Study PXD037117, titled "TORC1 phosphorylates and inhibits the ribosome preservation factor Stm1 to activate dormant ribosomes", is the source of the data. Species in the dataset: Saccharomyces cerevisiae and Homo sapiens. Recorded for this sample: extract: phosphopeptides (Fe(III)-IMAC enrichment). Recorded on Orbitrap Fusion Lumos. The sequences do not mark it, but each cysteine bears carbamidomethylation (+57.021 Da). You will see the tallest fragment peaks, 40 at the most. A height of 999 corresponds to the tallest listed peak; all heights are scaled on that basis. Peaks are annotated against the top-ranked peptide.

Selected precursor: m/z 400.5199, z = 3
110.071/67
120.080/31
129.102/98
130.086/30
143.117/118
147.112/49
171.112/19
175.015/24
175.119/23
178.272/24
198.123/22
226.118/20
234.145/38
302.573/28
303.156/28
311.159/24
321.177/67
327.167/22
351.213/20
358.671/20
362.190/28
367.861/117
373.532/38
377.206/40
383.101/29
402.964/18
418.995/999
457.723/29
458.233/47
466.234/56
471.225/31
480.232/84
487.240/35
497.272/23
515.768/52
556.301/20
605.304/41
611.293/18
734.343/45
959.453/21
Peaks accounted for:
143.117,a2
367.861,precursor-98^3
129.102,y1-18
321.177,y3
110.071,immonium H
466.234,y8-98^2
515.768,y9-98^2
147.112,y1
458.233,y4
734.343,y6
605.304,y5
234.145,y2
120.080,immonium F
130.086,y1-17
303.156,y5^2
497.272,b5-98
358.671,y6-18^2
171.112,b2
Ranking: {"AVS(ph)KEFHSSK": "99%"}
Modified residues: phosphorylation on S3; Monoisotopic mass: 1198.5384 Da; Precursor error: -0.4 ppm; Matched intensity: 37%; Bonds covered: 7 of 9